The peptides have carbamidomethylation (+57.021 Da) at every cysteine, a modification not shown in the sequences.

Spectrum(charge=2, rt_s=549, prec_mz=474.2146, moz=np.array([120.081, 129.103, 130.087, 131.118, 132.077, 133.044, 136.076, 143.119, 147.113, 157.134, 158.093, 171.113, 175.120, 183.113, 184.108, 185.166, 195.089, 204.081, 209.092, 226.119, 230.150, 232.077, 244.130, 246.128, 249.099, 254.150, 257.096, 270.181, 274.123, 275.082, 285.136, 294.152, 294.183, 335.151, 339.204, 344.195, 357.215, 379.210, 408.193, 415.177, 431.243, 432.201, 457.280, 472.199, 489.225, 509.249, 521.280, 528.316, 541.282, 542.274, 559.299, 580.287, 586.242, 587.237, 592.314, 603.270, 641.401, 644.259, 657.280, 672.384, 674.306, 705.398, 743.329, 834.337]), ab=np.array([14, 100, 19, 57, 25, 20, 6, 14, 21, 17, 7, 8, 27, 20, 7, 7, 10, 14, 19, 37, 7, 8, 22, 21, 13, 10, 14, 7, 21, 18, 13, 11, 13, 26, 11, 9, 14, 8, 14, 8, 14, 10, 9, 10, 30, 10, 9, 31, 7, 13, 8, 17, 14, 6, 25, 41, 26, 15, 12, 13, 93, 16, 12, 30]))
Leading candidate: LCANGPCR 99%
Modified residues: only the fixed ones
Formula: C36H62N14O12S2
Monoisotopic mass: 946.4113 Da
Backbone bonds with an ion: 7 of 7
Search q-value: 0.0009
Observed mass: 946.415 Da
Assigned peaks: imm(C(cam)) 133.044, y1-NH3+ 158.093, y1+ 175.120, a2+ 246.128, b2+ 274.123, y2+ 335.151, y3-NH3+ 415.177, y3+ 432.201, y4-NH3+ 472.199, y4+ 489.225, y5-NH3+ 586.242, y5+ 603.270, y6-NH3+ 657.280, y6+ 674.306, y7+ 834.337

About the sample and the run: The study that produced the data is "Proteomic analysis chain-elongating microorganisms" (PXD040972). Sample conditions: organism: Clostridium kluyveri-dominated enrichment culture; material: cell pellet; medium: mineral medium. Protein digestion was performed with trypsin. How were the spectra acquired? On Q Exactive, using HCD.